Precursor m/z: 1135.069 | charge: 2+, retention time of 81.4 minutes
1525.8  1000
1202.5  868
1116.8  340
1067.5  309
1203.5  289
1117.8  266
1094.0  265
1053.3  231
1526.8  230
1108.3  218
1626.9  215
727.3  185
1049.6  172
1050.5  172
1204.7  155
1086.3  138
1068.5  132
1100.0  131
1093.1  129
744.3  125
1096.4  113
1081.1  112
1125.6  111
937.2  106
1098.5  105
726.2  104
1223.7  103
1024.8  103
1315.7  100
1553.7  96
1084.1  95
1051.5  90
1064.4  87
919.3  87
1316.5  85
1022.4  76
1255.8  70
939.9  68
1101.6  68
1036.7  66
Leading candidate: NYFAFTPLLPSVTC(+57.02)GTVEPR (high, 90%)
Modifications: carbamidomethylation on C14; Molecular formula: C104H157N25O30S; Calculated monoisotopic mass: 2268.1249 Da; Explained intensity: 53%; Backbone bonds with an ion: 5 of 19; Precursor neutral mass: 2268.123 Da; Order taken from the database: N1-F5, P7-L8, P10-V12, T13-R20
Interpreted peaks:
y8: 919.3
y11: 1202.5
y12: 1315.7
y14: 1525.8
y15: 1626.9
b6: 744.3
b9: 1067.5
b6-17: 727.3
b9-18: 1049.6
a11: 1223.7
b9 13C: 1068.5
y11 13C: 1203.5
y12 13C: 1316.5
y14 13C: 1526.8

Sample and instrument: Protease: trypsin. Ion dissociation was performed by CID. MS2 resolution: low (0.5 m/z tolerance).